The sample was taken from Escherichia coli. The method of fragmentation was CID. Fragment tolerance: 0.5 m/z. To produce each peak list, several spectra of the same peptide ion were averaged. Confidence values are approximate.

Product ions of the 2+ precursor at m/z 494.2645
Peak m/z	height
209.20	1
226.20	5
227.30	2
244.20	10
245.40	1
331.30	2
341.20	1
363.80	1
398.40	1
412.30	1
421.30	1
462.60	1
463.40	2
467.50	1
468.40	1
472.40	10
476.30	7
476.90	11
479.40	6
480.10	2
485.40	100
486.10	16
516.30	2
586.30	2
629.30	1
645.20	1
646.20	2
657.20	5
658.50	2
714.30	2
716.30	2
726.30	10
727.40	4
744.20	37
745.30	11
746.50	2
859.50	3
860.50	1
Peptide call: SRVENASPK (confidence 98%)
Modifications: none
Monoisotopic mass: 986.5145 Da
Bond coverage: 3 of 8
Source protein: Integration host factor subunit alpha (ihfA, P0A6X7)
Position in protein: 89-97
Matched peaks:
244.20: y2 or b2
331.30: y3
472.40: b4
485.40: precursor-H2O 2+
486.10: precursor-NH3 2+
516.30: y5
586.30: b5
657.20: b6
716.30: a7
726.30: b7-H2O or y7-H2O
744.20: y7 or b7